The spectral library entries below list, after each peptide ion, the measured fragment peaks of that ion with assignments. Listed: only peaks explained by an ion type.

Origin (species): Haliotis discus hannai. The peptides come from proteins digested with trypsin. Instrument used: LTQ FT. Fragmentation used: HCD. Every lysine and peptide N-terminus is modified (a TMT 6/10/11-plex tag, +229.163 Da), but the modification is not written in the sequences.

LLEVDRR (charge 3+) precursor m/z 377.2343
157.108   7 <y1-H2O>
158.092   10 <y1-NH3>
166.113   91 <y2 2+>
175.119   100 <y1>
215.113   4 <y3-NH3 2+>
215.139   4 <int LE-CO>
230.170   62 <cleaved tag>
243.134   9 <int LE>
273.161   35 <y4 2+>
313.209   8 <y2-H2O>
314.193   34 <y2-NH3>
315.259   30 <a1>
331.219   17 <y2>
343.254   89 <b1>
394.224   12 <y6 2+>
428.236   6 <y3-H2O>
428.342   11 <a2>
429.220   33 <y3-NH3>
446.246   4 <y3>
456.337   62 <b2>
528.288   15 <y4-NH3>
557.385   13 <a3>
585.380   46 <b3>
657.330   11 <y5-NH3>
770.413   10 <y6-NH3>
799.475   13 <b5>
Estimated probability: 0.99